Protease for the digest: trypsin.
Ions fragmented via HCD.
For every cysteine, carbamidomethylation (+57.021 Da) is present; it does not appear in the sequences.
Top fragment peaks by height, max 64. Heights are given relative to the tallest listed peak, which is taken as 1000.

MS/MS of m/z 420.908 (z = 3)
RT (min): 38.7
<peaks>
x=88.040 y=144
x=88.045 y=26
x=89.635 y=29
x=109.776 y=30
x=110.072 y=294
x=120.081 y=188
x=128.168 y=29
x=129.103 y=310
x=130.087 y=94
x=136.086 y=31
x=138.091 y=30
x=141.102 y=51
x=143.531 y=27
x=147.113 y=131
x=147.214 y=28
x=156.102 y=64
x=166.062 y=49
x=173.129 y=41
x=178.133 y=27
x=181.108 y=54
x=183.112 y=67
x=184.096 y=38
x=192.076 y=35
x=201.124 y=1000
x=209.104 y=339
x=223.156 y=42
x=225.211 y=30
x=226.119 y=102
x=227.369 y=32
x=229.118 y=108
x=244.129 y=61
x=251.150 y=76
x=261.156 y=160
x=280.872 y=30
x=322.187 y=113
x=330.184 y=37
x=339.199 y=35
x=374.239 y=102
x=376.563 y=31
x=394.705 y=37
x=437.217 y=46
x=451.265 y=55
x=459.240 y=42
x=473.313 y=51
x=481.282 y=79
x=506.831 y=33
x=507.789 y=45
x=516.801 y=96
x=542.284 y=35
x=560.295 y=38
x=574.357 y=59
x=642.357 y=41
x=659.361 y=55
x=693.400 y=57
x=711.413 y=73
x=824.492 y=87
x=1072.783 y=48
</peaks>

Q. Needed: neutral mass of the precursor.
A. The neutral mass is 1259.702 Da, from (m/z − 1.00728) × 3.

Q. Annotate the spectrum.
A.
y1 +K	147.113
y2 +N	261.156
y3 +I	374.239
y4 +V	473.313
y5 +T	574.357
y6 +H	711.413
y7 +I	824.492
y8++ +H	481.282
y9++ +A	516.801
b2 +DL	229.118
b4 +AH	437.217
b7++ +IHT	394.705
y1-H2O	129.103
y1-NH3	130.087
y2-NH3	244.129
y6-H2O	693.400
y9-H2O++	507.789
a1	88.040
a2	201.124
internal-AH-CO	181.108
internal-AH	209.104
internal-HI-CO	223.156
internal-HI	251.150
internal-LAH	322.187
internal-IHTV	451.265
H immonium	110.072

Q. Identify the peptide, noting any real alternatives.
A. DLAHIHTVINK
How sure: 99%

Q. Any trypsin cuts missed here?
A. No, none.

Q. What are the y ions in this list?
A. y1, y2, y3, y4, y5, y6, y7, y8 and y9.

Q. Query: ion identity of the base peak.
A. What appears at m/z 201.124 is a2, namely the first 2 residues (DL), charge 1+, minus CO.